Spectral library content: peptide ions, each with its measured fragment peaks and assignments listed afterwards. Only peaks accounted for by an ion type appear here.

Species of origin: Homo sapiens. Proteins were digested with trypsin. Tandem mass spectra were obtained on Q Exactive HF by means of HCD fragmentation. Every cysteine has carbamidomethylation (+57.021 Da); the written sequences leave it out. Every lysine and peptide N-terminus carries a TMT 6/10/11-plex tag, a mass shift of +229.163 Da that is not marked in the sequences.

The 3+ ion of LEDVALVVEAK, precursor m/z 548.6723
157.134[1%] int. AL-CO
171.149[6%] int. VV-CO
185.128[2%] int. AL
185.165[2%] int. LV-CO
199.144[3%] int. VV
201.123[8%] int. VE-CO
213.160[2%] int. LV
229.118[5%] int. VE
230.170[27%] tag ion
315.259[4%] a1
329.702[1%] y4-NH3^2
343.254[6%] b1
359.249[2%] y1-NH3
376.276[46%] y1
444.302[1%] a2
447.313[48%] y2
472.297[7%] b2
558.345[9%] y3-H2O
576.356[36%] y3
587.324[67%] b3
658.397[4%] y4-NH3
675.424[22%] y4
686.392[50%] b4
729.434[8%] a5
757.429[100%] b5
774.492[4%] y5
842.518[8%] a6
870.513[41%] b6
969.581[4%] b7
Confidence: high, 99%